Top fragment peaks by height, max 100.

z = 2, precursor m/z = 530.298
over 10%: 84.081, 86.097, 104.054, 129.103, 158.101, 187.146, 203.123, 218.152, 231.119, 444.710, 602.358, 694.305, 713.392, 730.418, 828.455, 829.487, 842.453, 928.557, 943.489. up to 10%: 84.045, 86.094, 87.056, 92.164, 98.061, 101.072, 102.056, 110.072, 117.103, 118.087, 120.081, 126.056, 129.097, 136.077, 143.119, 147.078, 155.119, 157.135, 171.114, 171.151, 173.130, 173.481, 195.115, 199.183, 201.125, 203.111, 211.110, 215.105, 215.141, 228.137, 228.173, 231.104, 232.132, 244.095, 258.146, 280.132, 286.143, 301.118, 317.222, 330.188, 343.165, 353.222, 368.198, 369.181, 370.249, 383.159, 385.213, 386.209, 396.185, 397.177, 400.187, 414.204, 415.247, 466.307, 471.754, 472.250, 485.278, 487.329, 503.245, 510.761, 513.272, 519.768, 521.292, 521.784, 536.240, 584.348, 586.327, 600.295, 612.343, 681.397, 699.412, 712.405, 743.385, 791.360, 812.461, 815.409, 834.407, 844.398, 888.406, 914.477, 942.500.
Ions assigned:
- y2 +KA, 218.152
- y3 +V, 317.222
- y5 +GI, 487.329
- y6 +D, 602.358
- y7 +Q, 730.418
- y8 +V, 829.487
- y8^2, 415.247
- y9 +V, 928.557
- b2 +MV, 231.119
- b3 +V, 330.188
- b7, 743.385
- b8 +V, 842.453
- y2-17, 201.125
- y6-18, 584.348
- y7-18, 712.405
- y7-17, 713.392
- y8-17, 812.461
- a2, 203.123
- prec-18^2, 521.292
- prec-17^2, 521.784
- GI-28 internal, 143.119
- GI internal, 171.114
- VQ internal, 228.137
- VK internal, 228.173
- QD internal, 244.095
- DGI internal, 286.143
- QDG internal, 301.118
- VQD internal, 343.165
- DGIV internal, 385.213
- VQDG internal, 400.187
- QDGI internal, 414.204
- immonium Q-17, 84.045
- immonium K-17, 84.081
- immonium L/I, 86.097
- immonium Q, 101.072
- immonium M, 104.054
ID: MVVQDGIVKA (99%)
PTMs: none | Chemical formula: C46H82N12O14S | Monoisotopic mass: 1058.5794 Da | Matched intensity: 58% | Protein's organism: Homo sapiens | Measured neutral mass: 1058.581 Da | Order not fixed by the main ion series: G6-I7, K9-A10

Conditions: The sample was obtained from Homo sapiens. HLA-I complexes from SK-N-MC/HLA-A*02:01 cells were immunoprecipitated (bb7.2 then w6/32) and acid-eluted. Peptides were fractionated on monolithic C18 RP-HPLC into pools, then analysed label-free on an Orbitrap Fusion. Recorded for this sample: run type: fraction series; strain: SK-N-MC expressing HLA-A*02:01; material: cells; health: Ewing sarcoma; treatment: interferon gamma; dose: 100 IU/mL; time: 24 h; extract: HLA class I peptides (bb7.2 immunoprecipitation); fraction: 5. No protease digestion was performed before the peptides were measured. Precursors were fragmented using HCD; instrument: Orbitrap Fusion.